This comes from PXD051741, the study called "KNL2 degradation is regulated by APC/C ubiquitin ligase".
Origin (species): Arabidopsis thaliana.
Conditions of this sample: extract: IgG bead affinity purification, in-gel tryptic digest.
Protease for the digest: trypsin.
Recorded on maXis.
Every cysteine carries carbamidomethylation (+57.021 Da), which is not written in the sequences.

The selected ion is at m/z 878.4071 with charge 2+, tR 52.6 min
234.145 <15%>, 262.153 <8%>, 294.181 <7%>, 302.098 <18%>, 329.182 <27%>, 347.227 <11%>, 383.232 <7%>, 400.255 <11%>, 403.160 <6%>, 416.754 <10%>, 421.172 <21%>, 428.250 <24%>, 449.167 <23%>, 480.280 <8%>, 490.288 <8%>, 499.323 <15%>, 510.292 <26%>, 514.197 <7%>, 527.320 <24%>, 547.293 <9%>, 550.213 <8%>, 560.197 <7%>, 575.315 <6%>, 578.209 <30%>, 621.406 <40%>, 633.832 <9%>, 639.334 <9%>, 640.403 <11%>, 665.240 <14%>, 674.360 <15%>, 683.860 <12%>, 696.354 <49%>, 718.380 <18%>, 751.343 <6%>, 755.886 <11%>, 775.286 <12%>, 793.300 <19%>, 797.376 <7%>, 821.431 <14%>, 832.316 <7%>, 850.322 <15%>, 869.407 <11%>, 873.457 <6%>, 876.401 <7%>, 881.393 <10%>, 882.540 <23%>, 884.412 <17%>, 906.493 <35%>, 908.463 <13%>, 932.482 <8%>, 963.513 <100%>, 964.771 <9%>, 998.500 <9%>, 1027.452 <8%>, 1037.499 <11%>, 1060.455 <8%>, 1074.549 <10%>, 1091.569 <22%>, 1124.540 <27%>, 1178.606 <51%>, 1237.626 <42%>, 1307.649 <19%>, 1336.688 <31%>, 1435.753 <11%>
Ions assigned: 234.15 -> y2 +SK, 347.23 -> y3 +L, 510.29 -> y4 +Y, 639.33 -> y5 +E, 696.35 -> y6 +G, 906.49 -> y8 +PI, 963.51 -> y9 +G, 1091.57 -> y10 +Q, 1178.61 -> y11 +S, 1307.65 -> y12 +E, 302.10 -> b3 +ADD, 449.17 -> b4 +F, 578.21 -> b5 +E, 665.24 -> b6 +S, 793.30 -> b7 +Q, 850.32 -> b8 +G, 1060.46 -> b10 +PI, 1074.55 -> y10-NH3, 560.20 -> b5-H2O, 775.29 -> b7-H2O, 832.32 -> b8-H2O, 421.17 -> a4, 550.21 -> a5, 869.41 -> parent-H2O 2+
First choice: ADDFESQGPIGEYLSK (0.99)
Molecular formula: C77H114N18O29; Calculated monoisotopic mass: 1754.7999 Da; Precursor mass error: -0.1 ppm; Share of listed intensity explained: 49%; Backbone bonds with an ion: 11 of 15; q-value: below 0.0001; Precursor neutral mass: 1754.800 Da